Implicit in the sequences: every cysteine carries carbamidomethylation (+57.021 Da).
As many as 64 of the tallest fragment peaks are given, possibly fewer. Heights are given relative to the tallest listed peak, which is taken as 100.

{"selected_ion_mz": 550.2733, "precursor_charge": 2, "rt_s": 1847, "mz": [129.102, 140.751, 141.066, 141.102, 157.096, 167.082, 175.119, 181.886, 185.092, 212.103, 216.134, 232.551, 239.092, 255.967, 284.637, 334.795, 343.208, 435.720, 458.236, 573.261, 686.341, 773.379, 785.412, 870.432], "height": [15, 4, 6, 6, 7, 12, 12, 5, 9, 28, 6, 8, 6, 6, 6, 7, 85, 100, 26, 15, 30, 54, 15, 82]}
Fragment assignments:
175.119 → y1
343.208 → y3
458.236 → y4
573.261 → y5
686.341 → y6
773.379 → y7
870.432 → y8
435.720 → y8 2+
141.066 → b2-H2O
212.103 → b3-H2O
157.096 → internal PS-CO
167.082 → internal PS-H2O
185.092 → internal PS
Sequence: ASAPSLDDPAR
Reliability: firm
Close rivals: none
Mods: none
Monoisotopic mass: 1098.5306 Da
Matched intensity: 85%
Taxon: Homo sapiens
Neutral mass: 1098.532 Da

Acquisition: The origin of the sample is Homo sapiens. Digestion enzyme: trypsin. Method used for fragmentation: HCD.